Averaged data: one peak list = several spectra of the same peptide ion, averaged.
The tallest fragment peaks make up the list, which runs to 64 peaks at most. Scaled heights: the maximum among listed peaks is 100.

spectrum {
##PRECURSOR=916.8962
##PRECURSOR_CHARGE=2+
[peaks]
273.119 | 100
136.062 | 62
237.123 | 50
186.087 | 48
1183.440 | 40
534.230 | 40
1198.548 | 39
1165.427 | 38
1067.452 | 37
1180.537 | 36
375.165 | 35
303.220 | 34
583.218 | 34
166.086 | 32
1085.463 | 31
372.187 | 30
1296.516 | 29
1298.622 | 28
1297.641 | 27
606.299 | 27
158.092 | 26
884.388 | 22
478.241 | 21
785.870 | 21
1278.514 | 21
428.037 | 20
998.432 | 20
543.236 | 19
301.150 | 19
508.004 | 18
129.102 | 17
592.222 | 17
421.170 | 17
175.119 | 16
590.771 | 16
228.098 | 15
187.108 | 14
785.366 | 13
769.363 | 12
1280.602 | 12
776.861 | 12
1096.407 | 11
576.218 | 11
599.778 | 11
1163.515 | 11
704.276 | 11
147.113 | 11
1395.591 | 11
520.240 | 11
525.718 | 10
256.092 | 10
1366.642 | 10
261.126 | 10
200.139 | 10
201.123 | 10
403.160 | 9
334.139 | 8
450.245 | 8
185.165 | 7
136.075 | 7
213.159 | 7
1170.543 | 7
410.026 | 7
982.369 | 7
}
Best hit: ST(ph)LGHQYDNSLVSNAF - 0.75 / S(ph)TLGHQYDNSLVSNAF - 0.20
The peaks do not settle the modification site.
Protein: Agmatinase (speB, P60651); Protein positions: 2-17; Protein's organism: Escherichia coli
Labelled peaks (first sequence): [(166.09, "y1"), (237.12, "y2"), (576.22, "b5"), (704.28, "b6"), (982.37, "b8"), (1096.41, "b9"), (1183.44, "b10"), (592.22, "b10 2+"), (1296.52, "b11"), (1395.59, "b12"), (334.14, "y3-NH3"), (421.17, "y4-NH3"), (520.24, "y5-NH3"), (478.24, "b5-H3PO4"), (606.30, "b6-H3PO4"), (769.36, "b7-H3PO4"), (884.39, "b8-H3PO4"), (998.43, "b9-H3PO4"), (1085.46, "b10-H3PO4"), (1165.43, "b10-H2O"), (543.24, "b10-H3PO4 2+"), (583.22, "b10-H2O 2+"), (1198.55, "b11-H3PO4"), (1278.51, "b11-H2O"), (599.78, "b11-H3PO4 2+"), (785.37, "b15-H3PO4 2+"), (158.09, "NA-CO internal"), (185.17, "LV-CO internal"), (186.09, "NA internal"), (187.11, "VS internal"), (201.12, "SL internal"), (213.16, "LV internal"), (273.12, "SNA internal"), (301.15, "VSN internal"), (372.19, "VSNA internal"), (136.08, "immonium Y"), (785.87, "b15-H3PO4 2+ isotope")]

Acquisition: The specimen is from Escherichia coli. Fragmentation by HCD.